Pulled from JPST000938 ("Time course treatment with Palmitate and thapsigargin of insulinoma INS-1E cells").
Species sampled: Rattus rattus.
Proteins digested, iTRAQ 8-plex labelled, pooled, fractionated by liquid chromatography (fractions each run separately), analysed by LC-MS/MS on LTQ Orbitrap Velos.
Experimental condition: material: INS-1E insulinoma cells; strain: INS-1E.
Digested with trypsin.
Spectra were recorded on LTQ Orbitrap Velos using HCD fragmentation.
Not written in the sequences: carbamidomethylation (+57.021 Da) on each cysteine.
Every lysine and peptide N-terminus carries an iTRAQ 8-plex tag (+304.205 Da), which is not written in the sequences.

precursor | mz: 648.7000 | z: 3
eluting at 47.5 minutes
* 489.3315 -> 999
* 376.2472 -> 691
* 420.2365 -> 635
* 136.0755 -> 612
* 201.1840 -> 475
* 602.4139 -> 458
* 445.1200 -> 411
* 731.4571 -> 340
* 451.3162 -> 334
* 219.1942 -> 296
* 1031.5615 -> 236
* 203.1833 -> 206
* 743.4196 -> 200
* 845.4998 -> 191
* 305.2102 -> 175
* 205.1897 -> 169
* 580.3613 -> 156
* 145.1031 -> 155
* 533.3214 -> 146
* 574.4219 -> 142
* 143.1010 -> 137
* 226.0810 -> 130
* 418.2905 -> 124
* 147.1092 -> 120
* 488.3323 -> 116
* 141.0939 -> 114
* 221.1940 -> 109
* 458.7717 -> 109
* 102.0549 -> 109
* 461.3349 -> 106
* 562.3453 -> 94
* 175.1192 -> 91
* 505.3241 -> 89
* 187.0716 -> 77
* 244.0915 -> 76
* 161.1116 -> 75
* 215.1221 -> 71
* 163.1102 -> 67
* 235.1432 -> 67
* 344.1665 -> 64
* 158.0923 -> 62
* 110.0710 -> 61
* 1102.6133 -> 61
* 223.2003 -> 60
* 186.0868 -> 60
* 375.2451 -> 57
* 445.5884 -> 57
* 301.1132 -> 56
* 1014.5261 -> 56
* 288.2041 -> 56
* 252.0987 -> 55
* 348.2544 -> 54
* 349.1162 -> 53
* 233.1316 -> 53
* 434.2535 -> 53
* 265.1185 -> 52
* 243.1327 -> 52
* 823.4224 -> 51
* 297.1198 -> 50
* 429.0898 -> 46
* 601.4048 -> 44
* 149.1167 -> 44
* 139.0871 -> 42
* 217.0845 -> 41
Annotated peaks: 489.3315 -> b2, 376.2472 -> b1, 136.0755 -> imm. Y, 602.4139 -> b3, 731.4571 -> b4, 451.3162 -> y1, 1031.5615 -> b7, 743.4196 -> y3, 845.4998 -> b5, 305.2102 -> whole tag, 580.3613 -> y2, 574.4219 -> a3, 226.0810 -> int(EN-H2O), 102.0549 -> imm. E, 461.3349 -> a2, 562.3453 -> y2-H2O, 187.0716 -> int(AD), 244.0915 -> int(EN), 158.0923 -> int(NA-CO), 186.0868 -> int(NA), 301.1132 -> int(NAD), 348.2544 -> a1, 243.1327 -> int(IE)
Proposed peptides:
  ALIENADAVYEK: 99%
Mods: only the fixed ones; Elemental formula: C73[13C]14H142N20[15N]2O27; Calculated monoisotopic mass: 1943.0825 Da; Precursor mass error: -2.2 ppm; Intensity explained: 53%; Bond coverage: 9 of 11; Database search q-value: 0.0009; Residues the ladder does not order: A6-D7, A8-V9